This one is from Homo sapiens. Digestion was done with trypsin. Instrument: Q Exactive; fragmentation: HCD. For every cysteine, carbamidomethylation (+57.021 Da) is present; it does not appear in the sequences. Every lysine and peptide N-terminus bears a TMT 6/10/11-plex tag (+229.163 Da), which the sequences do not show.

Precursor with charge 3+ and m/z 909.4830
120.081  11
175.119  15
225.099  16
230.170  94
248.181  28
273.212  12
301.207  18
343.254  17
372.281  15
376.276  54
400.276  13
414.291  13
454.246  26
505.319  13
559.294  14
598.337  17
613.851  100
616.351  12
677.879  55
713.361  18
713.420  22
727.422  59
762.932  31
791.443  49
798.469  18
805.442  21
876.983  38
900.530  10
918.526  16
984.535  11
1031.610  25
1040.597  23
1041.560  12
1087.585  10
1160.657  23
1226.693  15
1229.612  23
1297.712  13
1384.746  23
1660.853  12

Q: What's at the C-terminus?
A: Arginine [R].

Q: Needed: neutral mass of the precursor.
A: In daltons, 2725.427, from (m/z − 1.00728) × 3.

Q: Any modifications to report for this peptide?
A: No reportable modification.

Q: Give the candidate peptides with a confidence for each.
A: AQNAIAGEGMGISHELITLEISSR
Confidence: very high, 99%

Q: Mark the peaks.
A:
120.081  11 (?)
175.119  15 (y1)
225.099  16 (?)
230.170  94 (intact tag)
248.181  28 (?)
273.212  12 (a1)
301.207  18 (b1)
343.254  17 (?)
372.281  15 (?)
376.276  54 (?)
400.276  13 (?)
414.291  13 (?)
454.246  26 (?)
505.319  13 (?)
559.294  14 (?)
598.337  17 (?)
613.851  100 (?)
616.351  12 (?)
677.879  55 (?)
713.361  18 (?)
713.420  22 (?)
727.422  59 (?)
762.932  31 (?)
791.443  49 (?)
798.469  18 (b6)
805.442  21 (y7)
876.983  38 (?)
900.530  10 (?)
918.526  16 (y8)
984.535  11 (b8)
1031.610  25 (y9)
1040.597  23 (?)
1041.560  12 (b9)
1087.585  10 (?)
1160.657  23 (y10)
1226.693  15 (?)
1229.612  23 (b11)
1297.712  13 (y11)
1384.746  23 (y12)
1660.853  12 (?)

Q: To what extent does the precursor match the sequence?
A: The mass error is 0.0 ppm, as the calculated m/z is 909.4830.